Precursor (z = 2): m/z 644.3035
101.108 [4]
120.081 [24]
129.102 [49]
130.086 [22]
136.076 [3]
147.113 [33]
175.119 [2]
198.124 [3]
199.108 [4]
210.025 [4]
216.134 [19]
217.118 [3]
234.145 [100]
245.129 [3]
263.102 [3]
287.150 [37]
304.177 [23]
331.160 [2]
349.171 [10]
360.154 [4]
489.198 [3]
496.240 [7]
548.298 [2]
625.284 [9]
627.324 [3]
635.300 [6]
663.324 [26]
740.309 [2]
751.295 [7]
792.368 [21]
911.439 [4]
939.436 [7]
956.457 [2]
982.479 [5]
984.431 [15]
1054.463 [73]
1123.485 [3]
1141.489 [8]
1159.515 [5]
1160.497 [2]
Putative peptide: FRPFDEFDSK
Confidence: confident
Modifications: none | Molecular formula: C60H82N14O18 | Calculated monoisotopic mass: 1286.5932 Da | Intensity explained: 94% | Cleavages seen: 7 of 9 | Source protein: Uncharacterized protein (LtaPh_3300100, A0A640KW45) | Organism: Leishmania tarentolae | Observed mass: 1286.592 Da | Order taken from the database: F1-R2, P3-F4
Identified fragments: 234.15 = y2 | 1054.46 = b8 | 129.10 = y1-H2O | 287.15 = b2-NH3 | 147.11 = y1 | 663.32 = b5 | 120.08 = imm. F | 304.18 = b2 | 130.09 = y1-NH3 | 792.37 = b6 | 216.13 = y2-H2O | 984.43 = y8 | 349.17 = y3 | 625.28 = y5 | 1141.49 = b9 | 496.24 = y4 | 939.44 = b7 | 751.30 = int. PFDEFD | 635.30 = precursor-H2O 2+ | 101.11 = imm. K | 360.15 = int. PFD | 911.44 = a7 | 217.12 = y2-NH3 | 245.13 = int. PF | 1123.49 = b9-H2O | 263.10 = int. FD | 489.20 = int. PFDE | 740.31 = y6 | 331.16 = y3-H2O | 548.30 = b4

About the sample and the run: Species listed for the study: Leishmania tarentolae and Trypanosoma cruzi cruzi. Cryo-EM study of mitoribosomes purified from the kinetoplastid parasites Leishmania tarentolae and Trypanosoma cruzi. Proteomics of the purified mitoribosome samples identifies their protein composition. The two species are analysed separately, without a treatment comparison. The digesting enzyme was trypsin. Instrument for these spectra: Q Exactive.